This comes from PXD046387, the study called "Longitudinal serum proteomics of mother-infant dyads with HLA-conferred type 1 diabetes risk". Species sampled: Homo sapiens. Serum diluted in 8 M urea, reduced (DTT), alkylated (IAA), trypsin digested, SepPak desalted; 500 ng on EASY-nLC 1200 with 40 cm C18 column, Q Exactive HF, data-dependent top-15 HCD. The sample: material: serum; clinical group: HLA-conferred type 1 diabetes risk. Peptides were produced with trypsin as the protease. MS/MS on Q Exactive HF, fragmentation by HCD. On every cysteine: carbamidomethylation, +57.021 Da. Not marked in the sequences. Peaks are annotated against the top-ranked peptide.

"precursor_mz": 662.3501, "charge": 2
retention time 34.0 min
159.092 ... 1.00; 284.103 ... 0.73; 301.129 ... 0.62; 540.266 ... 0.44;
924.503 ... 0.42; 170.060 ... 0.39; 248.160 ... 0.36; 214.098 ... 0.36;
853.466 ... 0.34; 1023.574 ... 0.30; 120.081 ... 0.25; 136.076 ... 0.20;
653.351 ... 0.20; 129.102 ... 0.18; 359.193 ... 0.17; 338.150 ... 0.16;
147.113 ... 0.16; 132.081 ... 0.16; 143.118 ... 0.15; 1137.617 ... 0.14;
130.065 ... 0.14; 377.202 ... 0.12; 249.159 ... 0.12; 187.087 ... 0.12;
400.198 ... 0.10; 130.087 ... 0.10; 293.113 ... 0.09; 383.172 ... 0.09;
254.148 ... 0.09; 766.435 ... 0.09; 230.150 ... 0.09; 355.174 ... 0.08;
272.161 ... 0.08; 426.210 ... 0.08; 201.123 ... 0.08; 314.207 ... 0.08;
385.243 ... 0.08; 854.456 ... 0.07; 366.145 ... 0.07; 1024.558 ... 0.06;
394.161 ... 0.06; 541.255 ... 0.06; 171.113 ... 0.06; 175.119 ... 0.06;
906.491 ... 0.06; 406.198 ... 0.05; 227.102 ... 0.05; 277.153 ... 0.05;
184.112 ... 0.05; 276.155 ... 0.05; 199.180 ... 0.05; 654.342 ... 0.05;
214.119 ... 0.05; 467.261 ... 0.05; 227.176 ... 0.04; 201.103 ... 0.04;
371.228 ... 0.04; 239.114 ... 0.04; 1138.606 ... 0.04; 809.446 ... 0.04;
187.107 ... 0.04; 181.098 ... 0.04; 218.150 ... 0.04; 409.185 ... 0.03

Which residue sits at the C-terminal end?
Residue: lysine (K).

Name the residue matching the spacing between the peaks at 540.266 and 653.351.
The gap is 113.085, which matches leucine or isoleucine (L/I), residue mass 113.084.

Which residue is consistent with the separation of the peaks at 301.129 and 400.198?
A residue mass of 99.068, that of valine (V), matches the observed gap of 99.069.

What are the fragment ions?
147.113 y1
248.160 y2
377.202 y3
540.266 y4
653.351 y5
766.435 y6
853.466 y7
924.503 y8
1023.574 y9
1137.617 y10
301.129 b2
400.198 b3
129.102 y1-H2O
130.087 y1-NH3
230.150 y2-H2O
359.193 y3-H2O
906.491 y8-H2O
284.103 b2-NH3
383.172 b3-NH3
143.118 VA-CO internal
171.113 VA internal
199.180 LI-CO internal
201.123 SL internal
214.119 NV internal
227.176 LI internal
249.159 IY-CO internal
254.148 ASL-H2O internal
272.161 ASL internal
277.153 IY internal
293.113 YE internal
314.207 SLI internal
371.228 VASL internal
385.243 ASLI internal
394.161 YET internal
406.198 IYE internal
136.076 imm Y
159.092 imm W

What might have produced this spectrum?
WNVASLIYETK - near certain, 99%

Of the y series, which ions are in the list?
y1, y2, y3, y4, y5, y6, y7, y8, y9 and y10.

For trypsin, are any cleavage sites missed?
None present.